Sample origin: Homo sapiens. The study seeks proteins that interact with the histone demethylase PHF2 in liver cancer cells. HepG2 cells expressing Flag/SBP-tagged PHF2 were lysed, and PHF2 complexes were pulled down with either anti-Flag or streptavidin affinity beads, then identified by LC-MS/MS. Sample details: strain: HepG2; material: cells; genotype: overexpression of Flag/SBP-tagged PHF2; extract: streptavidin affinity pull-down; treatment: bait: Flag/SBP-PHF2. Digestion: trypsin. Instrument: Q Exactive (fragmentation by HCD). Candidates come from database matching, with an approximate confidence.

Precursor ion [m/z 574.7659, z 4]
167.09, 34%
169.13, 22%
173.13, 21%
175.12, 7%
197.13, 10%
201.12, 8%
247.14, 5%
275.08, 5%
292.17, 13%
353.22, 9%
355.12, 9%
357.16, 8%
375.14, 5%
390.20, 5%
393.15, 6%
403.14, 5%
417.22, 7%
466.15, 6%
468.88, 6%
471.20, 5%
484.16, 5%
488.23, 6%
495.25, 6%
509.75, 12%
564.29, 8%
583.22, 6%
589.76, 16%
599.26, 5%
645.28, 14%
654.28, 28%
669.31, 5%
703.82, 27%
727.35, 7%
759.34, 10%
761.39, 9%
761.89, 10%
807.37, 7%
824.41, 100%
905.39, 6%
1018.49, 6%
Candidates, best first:
#1 YKPVC(+57.02)NQVEC(+57.02)H(+57.02)PYFNQR	high
Modified residues: carbamidomethylation on C5, carbamidomethylation on C10 and carbamidomethylation on H11; Matched intensity: 70%; Backbone bonds with an ion: 10 of 16; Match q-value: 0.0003; Residues whose order the peaks leave open: Y1-K2, P3-Q7, N15-Q16
Peak assignments: y1 175.12 | y3 417.22 | y4 564.29 | y5 727.35 | y6 824.41 | y7 1018.49 | y7²⁺ 509.75 | y8²⁺ 589.76 | y9²⁺ 654.28 | y10²⁺ 703.82 | b2 292.17 | b8²⁺ 495.25 | y9-H2O²⁺ 645.28 | y11-NH3²⁺ 759.34 | PV-CO internal 169.13 | PV internal 197.13 | C(+57.02)N internal 275.08 | C(+57.02)H(+57.02) internal 355.12 | PVC(+57.02) internal 357.16 | C(+57.02)NQ internal 403.14 | EC(+57.02)H(+57.02)-H2O internal 466.15 | PVC(+57.02)N internal 471.20 | EC(+57.02)H(+57.02) internal 484.16 | PVC(+57.02)NQ internal 599.26